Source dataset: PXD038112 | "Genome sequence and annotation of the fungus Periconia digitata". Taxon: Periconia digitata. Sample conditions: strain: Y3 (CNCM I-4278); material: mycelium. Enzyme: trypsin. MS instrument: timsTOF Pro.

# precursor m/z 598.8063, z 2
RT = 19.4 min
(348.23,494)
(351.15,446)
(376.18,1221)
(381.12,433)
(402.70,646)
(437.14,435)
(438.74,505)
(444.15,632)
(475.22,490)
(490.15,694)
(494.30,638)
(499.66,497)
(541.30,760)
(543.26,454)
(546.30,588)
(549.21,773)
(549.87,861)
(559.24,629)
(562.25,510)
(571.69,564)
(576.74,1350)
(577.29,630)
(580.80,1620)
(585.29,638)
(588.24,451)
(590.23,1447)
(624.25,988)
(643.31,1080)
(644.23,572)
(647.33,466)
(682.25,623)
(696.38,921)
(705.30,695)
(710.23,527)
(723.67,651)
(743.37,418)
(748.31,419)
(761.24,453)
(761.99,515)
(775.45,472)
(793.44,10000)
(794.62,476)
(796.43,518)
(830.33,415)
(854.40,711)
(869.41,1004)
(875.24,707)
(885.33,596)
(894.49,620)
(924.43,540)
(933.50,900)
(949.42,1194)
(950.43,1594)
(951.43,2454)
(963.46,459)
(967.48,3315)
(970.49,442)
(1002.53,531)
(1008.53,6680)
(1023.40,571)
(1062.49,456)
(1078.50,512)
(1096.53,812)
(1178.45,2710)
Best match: STGGTPTTFLSK
P(correct): 99%
Lower-ranked matches: none in contention
Modifications: none | Error: -8.7 ppm | Matched intensity: 34% | Cleavages seen: 6 of 11 | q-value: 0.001 | Protein: ML-like domain-containing protein (PDIGIT_LOCUS15660, A0A9W4XSZ2) | Protein positions: 256-267 | Measured neutral mass: 1195.598 Da
Peaks accounted for: 438.74 y8-H2O²⁺, 494.30 y4, 546.30 y11-H2O²⁺, 647.33 internal PTTFLS, 696.38 y6, 775.45 y7-H2O, 793.44 y7, 894.49 y8, 933.50 y9-H2O, 963.46 b10, 1008.53 y10